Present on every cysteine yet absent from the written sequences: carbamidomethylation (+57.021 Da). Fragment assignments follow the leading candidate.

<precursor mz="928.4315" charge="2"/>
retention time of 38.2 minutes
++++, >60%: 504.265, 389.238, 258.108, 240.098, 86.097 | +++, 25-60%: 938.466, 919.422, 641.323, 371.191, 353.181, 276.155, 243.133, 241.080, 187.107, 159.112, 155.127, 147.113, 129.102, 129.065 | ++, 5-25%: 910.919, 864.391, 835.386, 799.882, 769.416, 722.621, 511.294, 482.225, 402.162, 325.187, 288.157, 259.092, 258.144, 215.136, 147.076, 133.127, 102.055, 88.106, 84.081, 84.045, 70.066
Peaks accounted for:
147.113	y_1 +K
276.155	y_2 +E
389.238	y_3 +L
504.265	y_4 +N(deam)
641.323	y_5 +H
769.416	y_6 +K
799.882	y_13^2+
258.108	b_2 +EQ
371.191	b_3 +L
129.102	y_1-H2O
258.144	y_2-H2O
240.098	b_2-H2O
241.080	b_2-NH3
353.181	b_3-H2O
482.225	b_4-H2O
102.055	a_1
919.422	precursor-H2O^2+
215.136	int. LE-CO
243.133	int. LE
259.092	int. EE
84.045	Imm-E-H2O
84.081	Imm-K-NH3
86.097	Imm-L/I
Candidates, best first:
* EQLEEEEEAKHN(deam)LEK 0.99
Modified residues: deamidation on N12
Elemental formula: C77H122N20O33
Monoisotopic mass: 1854.8483 Da
Error: +0.1 ppm
Intensity explained: 70%
Bond coverage: 8 of 14
Taxon: Homo sapiens
Observed mass: 1854.848 Da
Order taken from the database: E1-Q2, E4-A9

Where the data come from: The material is from Homo sapiens. The sample: strain: U2OS; material: cells; extract: cytosolic fraction; method: SILAC labelling, Q Exactive. The proteins were cleaved with trypsin. Fragmentation type: HCD.